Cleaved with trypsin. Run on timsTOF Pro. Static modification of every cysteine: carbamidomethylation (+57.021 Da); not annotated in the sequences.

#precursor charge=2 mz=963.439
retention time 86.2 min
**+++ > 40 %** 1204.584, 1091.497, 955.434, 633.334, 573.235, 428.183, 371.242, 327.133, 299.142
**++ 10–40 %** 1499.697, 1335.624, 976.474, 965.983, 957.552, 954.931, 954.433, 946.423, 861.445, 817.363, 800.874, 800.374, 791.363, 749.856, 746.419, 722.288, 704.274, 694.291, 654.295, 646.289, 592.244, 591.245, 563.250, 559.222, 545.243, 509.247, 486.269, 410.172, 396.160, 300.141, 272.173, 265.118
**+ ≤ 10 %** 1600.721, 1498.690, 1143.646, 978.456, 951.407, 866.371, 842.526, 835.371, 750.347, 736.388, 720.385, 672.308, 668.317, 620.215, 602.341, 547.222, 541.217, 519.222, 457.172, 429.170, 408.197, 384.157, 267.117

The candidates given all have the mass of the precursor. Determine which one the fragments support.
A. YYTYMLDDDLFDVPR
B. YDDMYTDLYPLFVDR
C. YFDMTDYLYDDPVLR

Which one? A, YYTYMLDDDLFDVPR. How many b and y ions match? 19 for A, 1 for B and 0 for C.

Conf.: very strong, 99%
Fragment annotation: 272.173 is y2, 371.242 is y3, 486.269 is y4, 633.334 is y5, 746.419 is y6, 861.445 is y7, 976.474 is y8, 1091.497 is y9, 1204.584 is y10, 1335.624 is y11, 668.317 is y11^2, 1498.690 is y12, 749.856 is y12^2, 800.374 is y13^2, 327.133 is b2, 428.183 is b3, 591.245 is b4, 722.288 is b5, 835.371 is b6, 791.363 is y13-H2O^2, 410.172 is b3-H2O, 573.235 is b4-H2O, 704.274 is b5-H2O, 817.363 is b6-H2O, 299.142 is a2, 563.250 is a4, 694.291 is a5, 954.433 is precursor-H2O^2, 954.931 is precursor-NH3^2, 265.118 is int(YT), 396.160 is int(TYM), 408.197 is int(YML), 509.247 is int(TYML), 559.222 is int(YTYM), 800.874 is y13^2 13C, 955.434 is precursor-NH3^2 13C